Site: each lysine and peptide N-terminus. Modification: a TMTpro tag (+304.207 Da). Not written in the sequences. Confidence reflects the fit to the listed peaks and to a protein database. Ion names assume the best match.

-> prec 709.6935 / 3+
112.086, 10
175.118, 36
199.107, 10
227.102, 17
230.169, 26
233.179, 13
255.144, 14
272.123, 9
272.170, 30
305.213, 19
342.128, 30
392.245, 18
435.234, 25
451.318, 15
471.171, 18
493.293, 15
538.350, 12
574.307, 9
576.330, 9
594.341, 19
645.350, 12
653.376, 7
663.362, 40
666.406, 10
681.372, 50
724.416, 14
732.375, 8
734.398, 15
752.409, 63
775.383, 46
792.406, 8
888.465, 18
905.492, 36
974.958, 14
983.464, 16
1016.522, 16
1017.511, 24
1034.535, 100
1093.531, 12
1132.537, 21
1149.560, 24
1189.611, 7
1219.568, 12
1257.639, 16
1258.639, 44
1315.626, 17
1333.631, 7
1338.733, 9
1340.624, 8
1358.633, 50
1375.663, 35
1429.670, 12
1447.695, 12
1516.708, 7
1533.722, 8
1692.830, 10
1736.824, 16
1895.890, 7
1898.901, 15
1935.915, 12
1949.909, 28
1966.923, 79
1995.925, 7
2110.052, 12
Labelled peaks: y8 at 1034.535, b5 at 752.409, y11-NH3 at 1358.633, b4 at 681.372, y6-NH3 at 775.383, b4-H2O at 663.362, y7 at 905.492, y1 at 175.118, y11 at 1375.663, y2 at 272.170, internal PED at 342.128, y3 at 435.234, y8-NH3 at 1017.511, y9 at 1149.560, y9-NH3 at 1132.537, cleaved tag at 305.213, b3 at 594.341, y7-NH3 at 888.465, b1 at 392.245, internal PEDE at 471.171, internal PE at 227.102, y8-H2O at 1016.522, b5-H2O at 734.398, b2 at 493.293, y2-NH3 at 255.144, a5 at 724.416, y12-NH3 at 1429.670, b8 at 1093.531, b15-NH3 at 1935.915, internal PE-CO at 199.107, b13 at 1692.830, imm(R-NH3) at 112.086, y4-NH3 at 574.307, b3-H2O at 576.330, y13 at 1533.722, y6 at 792.406, a4 at 653.376, y13-NH3 at 1516.708
Top hit: STTSAPEDEISNRYPR (0.99)
Modifications: only the fixed ones
Elemental formula: C83[13C]7H144N24[15N]2O33
Calculated mass: 2126.0565 Da
Bonds covered: 12 of 15
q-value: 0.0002
Source protein: PRKC apoptosis WT1 regulator protein (Pawr, Q925B0)
Position in protein: 221-236
Organism: Mus musculus
Measured neutral mass: 2126.059 Da
Residues whose order the peaks leave open: P6-E7, S11-R13

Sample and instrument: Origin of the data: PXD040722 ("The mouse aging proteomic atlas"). Source species: Mus musculus. Sample conditions: strain: C57BL/6J; genotype: wild type; mixed in run: ages 6, 15, 24 and 30 months. Protease for the digest: trypsin. Data acquired on Orbitrap Fusion Lumos.